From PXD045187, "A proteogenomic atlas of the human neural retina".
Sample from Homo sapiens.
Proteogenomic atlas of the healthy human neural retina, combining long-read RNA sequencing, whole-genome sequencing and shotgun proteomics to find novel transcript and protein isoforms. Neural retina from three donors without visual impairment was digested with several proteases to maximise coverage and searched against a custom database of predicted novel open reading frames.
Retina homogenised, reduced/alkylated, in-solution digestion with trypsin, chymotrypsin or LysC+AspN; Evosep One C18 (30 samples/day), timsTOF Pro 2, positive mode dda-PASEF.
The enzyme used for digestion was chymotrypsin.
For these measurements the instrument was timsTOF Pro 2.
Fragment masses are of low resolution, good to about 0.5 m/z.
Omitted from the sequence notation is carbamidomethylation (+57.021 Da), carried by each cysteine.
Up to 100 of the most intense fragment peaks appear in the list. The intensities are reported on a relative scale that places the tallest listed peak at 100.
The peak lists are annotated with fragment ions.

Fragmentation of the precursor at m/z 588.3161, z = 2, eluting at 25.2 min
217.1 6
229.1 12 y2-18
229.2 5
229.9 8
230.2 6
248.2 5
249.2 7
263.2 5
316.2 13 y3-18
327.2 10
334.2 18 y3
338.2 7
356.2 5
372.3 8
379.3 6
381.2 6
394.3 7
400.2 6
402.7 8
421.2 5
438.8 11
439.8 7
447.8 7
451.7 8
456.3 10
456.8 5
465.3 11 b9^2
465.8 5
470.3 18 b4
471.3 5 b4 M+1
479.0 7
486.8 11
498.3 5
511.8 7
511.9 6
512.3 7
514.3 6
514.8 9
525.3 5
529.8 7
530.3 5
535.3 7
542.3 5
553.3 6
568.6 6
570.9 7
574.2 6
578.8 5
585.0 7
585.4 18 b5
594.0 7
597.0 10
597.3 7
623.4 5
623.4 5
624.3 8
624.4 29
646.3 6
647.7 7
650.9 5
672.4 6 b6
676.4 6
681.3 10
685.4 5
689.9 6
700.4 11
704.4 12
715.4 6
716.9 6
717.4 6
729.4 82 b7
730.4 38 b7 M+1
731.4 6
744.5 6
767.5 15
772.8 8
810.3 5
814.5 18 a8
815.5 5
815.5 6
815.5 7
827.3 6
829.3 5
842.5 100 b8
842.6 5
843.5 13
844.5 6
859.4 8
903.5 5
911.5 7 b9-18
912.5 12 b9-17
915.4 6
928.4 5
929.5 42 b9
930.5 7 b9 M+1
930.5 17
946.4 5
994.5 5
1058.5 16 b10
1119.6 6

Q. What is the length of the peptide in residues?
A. 11 residues.

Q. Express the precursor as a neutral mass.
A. 1174.618 Da; that is (m/z − 1.00728) times 2.

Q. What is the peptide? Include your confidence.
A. RTVLDSGISEV (0.99)

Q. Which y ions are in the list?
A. y3.